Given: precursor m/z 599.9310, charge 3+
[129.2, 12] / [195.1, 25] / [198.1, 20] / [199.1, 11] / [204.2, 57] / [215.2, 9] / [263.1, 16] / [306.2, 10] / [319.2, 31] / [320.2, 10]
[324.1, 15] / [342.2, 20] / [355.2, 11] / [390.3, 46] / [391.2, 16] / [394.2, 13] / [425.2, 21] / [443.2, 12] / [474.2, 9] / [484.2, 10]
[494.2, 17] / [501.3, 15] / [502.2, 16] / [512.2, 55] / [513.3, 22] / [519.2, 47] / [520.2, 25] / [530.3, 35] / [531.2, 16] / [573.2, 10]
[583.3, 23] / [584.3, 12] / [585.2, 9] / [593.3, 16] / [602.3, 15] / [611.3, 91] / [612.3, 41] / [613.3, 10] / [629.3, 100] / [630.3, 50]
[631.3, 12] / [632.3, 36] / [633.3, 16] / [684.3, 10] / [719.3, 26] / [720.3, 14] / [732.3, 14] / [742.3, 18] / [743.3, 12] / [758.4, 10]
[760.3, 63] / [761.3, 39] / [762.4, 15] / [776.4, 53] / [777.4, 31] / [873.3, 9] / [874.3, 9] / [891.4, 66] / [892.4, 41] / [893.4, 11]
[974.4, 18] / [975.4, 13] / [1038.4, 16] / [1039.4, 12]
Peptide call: HGFTSVMM(+15.99)DGSLEADGK
Certainty: confident
Chemical formula: C74H116N20O28S2 | Mass error: +0.1 ppm | Protein match: Fructose-1,6-bisphosphate aldolase (Tery_4099, Q10XB7) | Location: 97-113 | Taxon: Trichodesmium erythraeum | Neutral mass: 1796.771 Da | Residues the ladder does not order: H1-G2, G16-K17
Peak assignments: 195.1 [b2+], 204.2 [y2+], 319.2 [y3+], 324.1 [b3-H2O+], 342.2 [b3+], 390.3 [y4+], 391.2 [y4+ 13C], 425.2 [b4-H2O+], 443.2 [b4+], 501.3 [y5-H2O+], 502.2 [y5-NH3+ or a5+], 519.2 [y5+], 530.3 [b5+], 531.2 [b5+ 13C], 611.3 [b6-H2O+], 612.3 [b6-H2O+ 13C], 629.3 [b6+], 630.3 [b6+ 13C], 632.3 [y6+], 633.3 [y6+ 13C], 719.3 [y7+], 720.3 [y7+ 13C], 732.3 [a7+], 742.3 [b7-H2O+], 758.4 [y8-H2O+], 760.3 [b7+], 761.3 [b7+ 13C], 776.4 [y8+], 777.4 [y8+ 13C], 873.3 [y9-H2O+], 891.4 [y9+], 892.4 [y9+ 13C], 1038.4 [y10+], 1039.4 [y10+ 13C]

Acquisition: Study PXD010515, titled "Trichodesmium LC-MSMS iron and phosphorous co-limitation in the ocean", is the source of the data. In terms of species, the sample is from Trichodesmium erythraeum IMS101. Experimental condition: strain: IMS101. Protease used: trypsin. Acquired on Orbitrap Fusion. MS2 resolution: low (0.5 m/z tolerance).